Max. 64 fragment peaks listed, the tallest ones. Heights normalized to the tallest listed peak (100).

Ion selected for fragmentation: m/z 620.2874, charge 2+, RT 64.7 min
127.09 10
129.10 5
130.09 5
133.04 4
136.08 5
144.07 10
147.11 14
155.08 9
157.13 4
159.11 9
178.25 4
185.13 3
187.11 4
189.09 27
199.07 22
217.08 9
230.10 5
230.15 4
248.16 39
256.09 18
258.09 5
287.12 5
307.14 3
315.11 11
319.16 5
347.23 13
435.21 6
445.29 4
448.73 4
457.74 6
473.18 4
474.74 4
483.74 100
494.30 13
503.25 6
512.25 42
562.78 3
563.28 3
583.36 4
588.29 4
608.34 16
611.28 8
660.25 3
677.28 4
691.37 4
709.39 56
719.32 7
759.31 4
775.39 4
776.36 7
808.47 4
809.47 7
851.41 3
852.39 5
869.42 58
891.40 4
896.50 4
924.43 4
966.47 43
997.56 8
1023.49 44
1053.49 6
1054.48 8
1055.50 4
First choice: DTGPC[+57.0215]TNFVTK
Chance of being right: 0.99
Chemical formula: C52H82N14O19S | Calculated monoisotopic mass: 1238.5601 Da | Error: +0.1 ppm | Explained intensity: 81% | Protein match: Papilin (mig-6, O76840) | Location: 1452-1462 | Taxon: Caenorhabditis elegans | Measured neutral mass: 1238.560 Da | Residues whose order the peaks leave open: none
Identified fragments:
| m/z | ion |
|---|---|
| 127.09 | int GP-CO |
| 129.10 | y(1)-H2O |
| 130.09 | y(1)-NH3 |
| 133.04 | imm(C(cam)) |
| 147.11 | y(1) |
| 155.08 | int GP |
| 189.09 | a(2) |
| 199.07 | b(2)-H2O |
| 217.08 | b(2) |
| 230.10 | int PC[+57.0215]-CO |
| 230.15 | y(2)-H2O |
| 248.16 | y(2) |
| 256.09 | b(3)-H2O |
| 258.09 | int PC[+57.0215] |
| 315.11 | int GPC[+57.0215] |
| 347.23 | y(3) |
| 435.21 | y(7)++ |
| 473.18 | int PC[+57.0215]TN |
| 474.74 | y(8)-H2O++ |
| 483.74 | y(8)++ |
| 494.30 | y(4) |
| 503.25 | y(9)-H2O++ |
| 512.25 | y(9)++ |
| 562.78 | y(10)++ |
| 563.28 | y(10)++ M+1 |
| 608.34 | y(5) |
| 611.28 | prec-H2O++ |
| 709.39 | y(6) |
| 719.32 | int PC[+57.0215]TNFV |
| 851.41 | y(7)-H2O |
| 852.39 | y(7)-NH3 |
| 869.42 | y(7) |
| 966.47 | y(8) |
| 1023.49 | y(9) |

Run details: organism=Caenorhabditis elegans. The sample: material: whole body; genotype: wild type; treatment: Escherichia coli OP50 (control); time: 12 h post L4 (young adult); medium: peptone-free medium plates. Proteolytic enzyme: trypsin. The measurements used Orbitrap Fusion Lumos as the mass spectrometer and HCD for fragmentation.